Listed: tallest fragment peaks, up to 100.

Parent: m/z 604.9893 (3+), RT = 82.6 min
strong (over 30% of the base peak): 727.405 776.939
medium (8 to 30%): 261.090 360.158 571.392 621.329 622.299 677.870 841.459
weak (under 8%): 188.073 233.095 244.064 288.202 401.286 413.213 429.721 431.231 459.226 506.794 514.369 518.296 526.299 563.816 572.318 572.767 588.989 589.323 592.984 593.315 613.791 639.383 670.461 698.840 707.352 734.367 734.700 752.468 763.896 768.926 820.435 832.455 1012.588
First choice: MEVVLDNPYILIHEK (almost certain)
Modifications: none
Monoisotopic mass: 1811.9492 Da
Error: -1.7 ppm
Backbone bonds with an ion: 11 of 14
Neutral mass: 1811.946 Da
Order not shown by the fragments: P8-Y9, H13-K15
Fragment matches: y3 at 413.213; y4 at 526.299; y5 at 639.383; y6 at 752.468; y8 at 1012.588; y8^2 at 506.794; y9^2 at 563.816; y10^2 at 621.329; y11^2 at 677.870; y12^2 at 727.405; y13^2 at 776.939; y13^3 at 518.296; y14^2 at 841.459; b2 at 261.090; b3 at 360.158; b4 at 459.226; y14-H2O^2 at 832.455; a2 at 233.095; a4 at 431.231

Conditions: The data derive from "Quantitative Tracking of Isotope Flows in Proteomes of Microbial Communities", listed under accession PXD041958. Conditions of this sample: organism: acid mine drainage microbial community; material: biofilm; time: time point 0; setting: laboratory bioreactor, 40 °C, aerobic. Enzyme: trypsin. Which instrument and fragmentation? LTQ Orbitrap Velos and CID.